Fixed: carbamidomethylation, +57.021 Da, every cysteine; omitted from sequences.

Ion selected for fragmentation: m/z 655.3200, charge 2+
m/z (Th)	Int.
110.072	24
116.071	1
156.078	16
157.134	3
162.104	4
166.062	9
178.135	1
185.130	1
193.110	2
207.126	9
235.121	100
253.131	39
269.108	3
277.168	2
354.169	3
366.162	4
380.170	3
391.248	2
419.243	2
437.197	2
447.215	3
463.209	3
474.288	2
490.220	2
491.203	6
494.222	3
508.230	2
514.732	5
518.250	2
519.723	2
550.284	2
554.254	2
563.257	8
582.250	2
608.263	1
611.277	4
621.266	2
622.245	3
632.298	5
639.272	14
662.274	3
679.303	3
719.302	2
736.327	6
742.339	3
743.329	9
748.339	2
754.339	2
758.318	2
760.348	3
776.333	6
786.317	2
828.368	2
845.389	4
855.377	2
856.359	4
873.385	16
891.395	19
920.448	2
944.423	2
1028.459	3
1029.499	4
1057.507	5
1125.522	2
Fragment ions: 156.078 (y1+ +H); 253.131 (y2+ +P); 447.215 (y4+ +GH); 518.250 (y5+ +A); 632.298 (y6+ +N); 760.348 (y7+ +Q); 891.395 (y8+ +M); 1028.459 (y9+ +H); 514.732 (y9++); 563.257 (y10++ +P); 185.130 (b2+ +LA); 419.243 (b4+ +PH); 550.284 (b5+ +M); 920.448 (b9+); 1057.507 (b10+ +H); 235.121 (y2-H2O+); 743.329 (y7-NH3+); 157.134 (a2+); 391.248 (a4+); 366.162 (internal PHM); 380.170 (internal NAGH); 437.197 (internal APHM); 494.222 (internal PHMQ); 608.263 (internal PHMQN); 679.303 (internal PHMQNA); 110.072 (imm. H)
Proposed peptide: LAPHMQNAGHPH
Probability: 0.99
Modified residues: none
Theoretical neutral mass: 1308.6146 Da
Share of listed intensity explained: 66%
Protein match: LIM domain kinase 2 (LIMK2, P53671)
Protein's organism: Homo sapiens
Observed mass: 1308.625 Da
Residues the ladder does not order: L1-A2

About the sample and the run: In terms of species, the sample is from Homo sapiens. The data were collected using HCD fragmentation.